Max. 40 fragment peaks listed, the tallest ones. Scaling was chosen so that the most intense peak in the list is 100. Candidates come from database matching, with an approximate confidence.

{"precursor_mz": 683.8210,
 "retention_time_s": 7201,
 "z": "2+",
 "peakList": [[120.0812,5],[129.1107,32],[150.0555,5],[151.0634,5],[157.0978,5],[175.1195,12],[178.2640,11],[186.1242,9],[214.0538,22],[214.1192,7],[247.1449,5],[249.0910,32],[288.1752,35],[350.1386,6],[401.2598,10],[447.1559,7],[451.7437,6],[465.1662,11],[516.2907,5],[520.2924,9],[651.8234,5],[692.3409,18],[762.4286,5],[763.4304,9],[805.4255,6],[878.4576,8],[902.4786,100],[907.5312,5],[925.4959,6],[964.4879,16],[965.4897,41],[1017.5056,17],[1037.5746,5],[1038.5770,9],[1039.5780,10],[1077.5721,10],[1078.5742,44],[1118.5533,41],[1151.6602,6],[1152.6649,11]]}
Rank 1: TM(ox)TDPLGDMLTR
Chance of being right: 99%
PTMs: oxidation on M2; Chemical formula: C55H95N15O21S2; Monoisotopic mass: 1365.6268 Da; Mass error: +0.4 ppm; Intensity explained: 44%; Bond coverage: 7 of 11; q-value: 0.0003; Source protein: Small ribosomal subunit protein uS8 (rpsH, Q2K9K2); Species: Rhizobium etli; Neutral mass: 1365.627 Da; Residues whose order the peaks leave open: T1-M2, G7-D8, M9-T11
Explained peaks:
  902.4786 y8
  1118.5533 y10
  249.0910 b2
  692.3409 y6
  1017.5056 y9
  175.1195 y1
  465.1662 b4
  520.2924 y4
  447.1559 b4-H2O
  350.1386 b3
  805.4255 y7
  451.7437 y8 2+
  651.8234 prec-CH4SO 2+

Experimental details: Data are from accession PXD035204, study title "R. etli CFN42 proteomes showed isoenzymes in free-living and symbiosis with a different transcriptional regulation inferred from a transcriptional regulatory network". This sample is of Rhizobium etli CFN 42 origin. Comparative proteomics of Rhizobium etli CFN42 grown free-living for 6 h in ammonium-succinate minimal medium versus bacteroids isolated from Phaseolus vulgaris nodules at 18 days post-inoculation. Protein profiles were used to identify condition-specific isoenzymes and to infer transcriptional regulatory networks for each state. Sample details: strain: CFN42; material: free-living cells; setting: free-living culture; time: 6 h growth; medium: minimal medium with ammonium chloride and succinate. Digestion protease: trypsin. Spectra were acquired by HCD fragmentation; the instrument was LTQ.